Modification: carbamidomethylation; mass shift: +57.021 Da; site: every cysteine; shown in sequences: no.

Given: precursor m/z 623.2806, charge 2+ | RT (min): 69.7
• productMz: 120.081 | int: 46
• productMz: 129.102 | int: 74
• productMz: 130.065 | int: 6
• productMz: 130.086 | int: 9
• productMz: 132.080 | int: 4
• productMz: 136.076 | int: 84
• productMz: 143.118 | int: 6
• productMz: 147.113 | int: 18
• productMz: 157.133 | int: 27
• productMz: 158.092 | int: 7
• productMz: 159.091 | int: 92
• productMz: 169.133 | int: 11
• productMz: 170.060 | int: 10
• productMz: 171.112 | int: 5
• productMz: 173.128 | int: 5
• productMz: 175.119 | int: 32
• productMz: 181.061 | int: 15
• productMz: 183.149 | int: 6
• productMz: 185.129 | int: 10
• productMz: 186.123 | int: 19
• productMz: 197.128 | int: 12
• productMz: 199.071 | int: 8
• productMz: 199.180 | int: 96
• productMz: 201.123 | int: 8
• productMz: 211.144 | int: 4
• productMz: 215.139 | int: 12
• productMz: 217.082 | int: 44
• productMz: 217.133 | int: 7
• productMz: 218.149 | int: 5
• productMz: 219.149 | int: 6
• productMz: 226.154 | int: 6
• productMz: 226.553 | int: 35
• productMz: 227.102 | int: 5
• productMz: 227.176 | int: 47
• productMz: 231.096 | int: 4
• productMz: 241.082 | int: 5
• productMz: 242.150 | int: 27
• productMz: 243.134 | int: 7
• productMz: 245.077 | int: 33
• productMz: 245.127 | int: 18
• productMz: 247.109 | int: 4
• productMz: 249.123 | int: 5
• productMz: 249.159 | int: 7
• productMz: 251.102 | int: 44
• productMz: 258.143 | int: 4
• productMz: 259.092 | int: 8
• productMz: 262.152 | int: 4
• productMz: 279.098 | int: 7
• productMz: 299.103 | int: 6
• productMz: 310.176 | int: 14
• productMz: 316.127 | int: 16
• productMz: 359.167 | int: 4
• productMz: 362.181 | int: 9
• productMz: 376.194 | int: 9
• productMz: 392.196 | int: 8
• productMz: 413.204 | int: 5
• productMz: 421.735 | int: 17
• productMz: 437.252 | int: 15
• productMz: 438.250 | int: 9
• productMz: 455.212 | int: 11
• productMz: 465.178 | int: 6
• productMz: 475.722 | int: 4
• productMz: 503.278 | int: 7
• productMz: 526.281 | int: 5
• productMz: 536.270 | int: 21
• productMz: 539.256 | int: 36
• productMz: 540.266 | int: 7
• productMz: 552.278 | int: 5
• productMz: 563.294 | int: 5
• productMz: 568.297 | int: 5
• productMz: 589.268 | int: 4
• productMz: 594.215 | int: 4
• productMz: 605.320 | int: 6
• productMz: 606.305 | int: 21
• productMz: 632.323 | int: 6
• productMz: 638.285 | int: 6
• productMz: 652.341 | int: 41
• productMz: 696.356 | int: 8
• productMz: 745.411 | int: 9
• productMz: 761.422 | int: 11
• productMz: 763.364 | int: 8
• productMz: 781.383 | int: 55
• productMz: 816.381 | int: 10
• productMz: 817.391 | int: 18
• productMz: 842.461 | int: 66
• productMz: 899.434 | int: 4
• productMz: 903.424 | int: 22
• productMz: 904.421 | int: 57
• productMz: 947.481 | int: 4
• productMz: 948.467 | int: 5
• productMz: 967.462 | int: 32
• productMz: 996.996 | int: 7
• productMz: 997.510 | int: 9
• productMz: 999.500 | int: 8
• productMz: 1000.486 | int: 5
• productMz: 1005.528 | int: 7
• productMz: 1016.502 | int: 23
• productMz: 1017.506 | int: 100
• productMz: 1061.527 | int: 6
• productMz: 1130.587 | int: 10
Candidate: DYWEIYNSR - near certain, 99%
Theoretical neutral mass: 1244.5462 Da
Share of listed intensity explained: 27%
Bonds covered: 7 of 8
Order not fixed by the main ion series: D1-Y2
Ion assignments: 159.091 imm(W); 136.076 imm(Y); 781.383 y6; 251.102 a2; 652.341 y5; 539.256 y4; 175.119 y1; 967.462 y7; 245.127 y2-NH3; 376.194 y3; 279.098 b2; 158.092 y1-NH3; 465.178 b3; 475.722 y7-NH3^2; 594.215 b4; 262.152 y2; 359.167 y3-NH3

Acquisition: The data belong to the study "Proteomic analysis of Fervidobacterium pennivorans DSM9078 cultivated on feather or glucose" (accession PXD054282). Sample species: Fervidobacterium pennivorans DSM 9078. The sample: strain: DSM 9078; genome: CP003260. The proteins underwent trypsin digestion. Measured on Orbitrap Exploris 480.